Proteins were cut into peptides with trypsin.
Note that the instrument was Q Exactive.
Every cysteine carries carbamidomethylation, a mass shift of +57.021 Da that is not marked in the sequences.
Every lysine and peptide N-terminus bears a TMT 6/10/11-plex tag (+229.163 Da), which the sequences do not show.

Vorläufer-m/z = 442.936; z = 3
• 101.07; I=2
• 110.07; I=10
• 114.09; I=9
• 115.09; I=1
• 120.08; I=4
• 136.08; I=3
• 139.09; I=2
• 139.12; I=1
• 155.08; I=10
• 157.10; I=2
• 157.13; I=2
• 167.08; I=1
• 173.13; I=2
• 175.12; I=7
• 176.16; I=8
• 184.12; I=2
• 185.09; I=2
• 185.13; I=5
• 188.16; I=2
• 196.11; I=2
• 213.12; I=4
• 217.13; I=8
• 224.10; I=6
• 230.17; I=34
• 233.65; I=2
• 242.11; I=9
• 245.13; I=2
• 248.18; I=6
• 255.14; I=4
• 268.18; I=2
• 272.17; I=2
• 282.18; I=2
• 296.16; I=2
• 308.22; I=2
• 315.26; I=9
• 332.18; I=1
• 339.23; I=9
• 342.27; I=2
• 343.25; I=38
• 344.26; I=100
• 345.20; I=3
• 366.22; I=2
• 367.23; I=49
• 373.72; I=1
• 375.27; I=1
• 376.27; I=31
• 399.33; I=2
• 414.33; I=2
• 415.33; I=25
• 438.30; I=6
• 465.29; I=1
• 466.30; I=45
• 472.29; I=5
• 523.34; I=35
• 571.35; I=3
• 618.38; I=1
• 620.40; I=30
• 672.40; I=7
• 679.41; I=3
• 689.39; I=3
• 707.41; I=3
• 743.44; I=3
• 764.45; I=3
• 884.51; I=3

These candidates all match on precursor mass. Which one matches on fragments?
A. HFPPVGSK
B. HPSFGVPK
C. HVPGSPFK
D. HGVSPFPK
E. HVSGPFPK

HVPGSPFK, candidate C.

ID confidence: 0.99
Assignments: [(110.07, "Imm-H"), (120.08, "Imm-F"), (155.08, "internal-PG"), (157.10, "internal-SP-CO"), (167.08, "internal-SP-H2O"), (184.12, "b1 2+"), (185.09, "internal-SP"), (217.13, "internal-PF-CO"), (224.10, "internal-PGS-H2O"), (230.17, "intact tag"), (233.65, "b2 2+"), (242.11, "internal-PGS"), (245.13, "internal-PF"), (282.18, "b3 2+"), (339.23, "a1"), (345.20, "b5-H2O 2+"), (367.23, "b1"), (373.72, "y5-H2O 2+"), (376.27, "y1"), (438.30, "a2"), (466.30, "b2"), (523.34, "y2"), (620.40, "y3"), (679.41, "a5"), (689.39, "b5-H2O"), (707.41, "b5"), (764.45, "y5")]